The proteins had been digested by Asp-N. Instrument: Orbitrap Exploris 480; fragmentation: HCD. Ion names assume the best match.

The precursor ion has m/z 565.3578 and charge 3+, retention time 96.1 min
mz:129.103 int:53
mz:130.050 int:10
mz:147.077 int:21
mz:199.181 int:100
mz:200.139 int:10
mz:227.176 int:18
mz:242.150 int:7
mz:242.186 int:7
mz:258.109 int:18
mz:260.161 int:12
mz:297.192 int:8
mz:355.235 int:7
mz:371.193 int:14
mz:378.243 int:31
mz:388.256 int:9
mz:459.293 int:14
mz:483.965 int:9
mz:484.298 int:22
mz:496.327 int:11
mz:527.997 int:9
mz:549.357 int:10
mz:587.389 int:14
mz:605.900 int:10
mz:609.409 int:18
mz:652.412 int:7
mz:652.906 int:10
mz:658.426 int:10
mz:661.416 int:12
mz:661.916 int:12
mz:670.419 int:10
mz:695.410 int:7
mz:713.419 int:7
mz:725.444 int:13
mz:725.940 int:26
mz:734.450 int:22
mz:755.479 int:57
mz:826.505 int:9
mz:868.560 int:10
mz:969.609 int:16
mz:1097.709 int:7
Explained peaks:
| m/z | ion |
|---|---|
| 147.077 | y1 +Q |
| 260.161 | y2 +I |
| 388.256 | y3 +K |
| 459.293 | y4 +A |
| 587.389 | y5 +K |
| 658.426 | y6 +A |
| 755.479 | y7 +P |
| 378.243 | y7^2 |
| 868.560 | y8 +L |
| 969.609 | y9 +T |
| 1097.709 | y10 +K |
| 549.357 | y10^2 |
| 605.900 | y11^2 +I |
| 670.419 | y12^2 +E |
| 734.450 | y13^2 +Q |
| 227.176 | b2 +LI |
| 355.235 | b3 +Q |
| 826.505 | b7 |
| 130.050 | y1-17 |
| 242.150 | y2-18 |
| 661.416 | y12-18^2 |
| 725.940 | y13-17^2 |
| 199.181 | a2 |
| 200.139 | int(AK) |
| 242.186 | int(IK) |
| 258.109 | int(QE) |
| 297.192 | int(PAK) |
| 371.193 | int(IQE) |
| 496.327 | int(PAKAK) |
| 609.409 | int(PAKAKI) |
| 661.916 | y12-18^2 M+1 |
ID: LIQEIKTLPAKAKIQ
Confidence: 0.99
Lower-ranked matches: none close
Modified residues: none | Chemical formula: C78H140N20O21 | Precursor error: +0.8 ppm | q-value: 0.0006 | Peptide ends: one end was not made by the enzyme | Residues the ladder does not order: none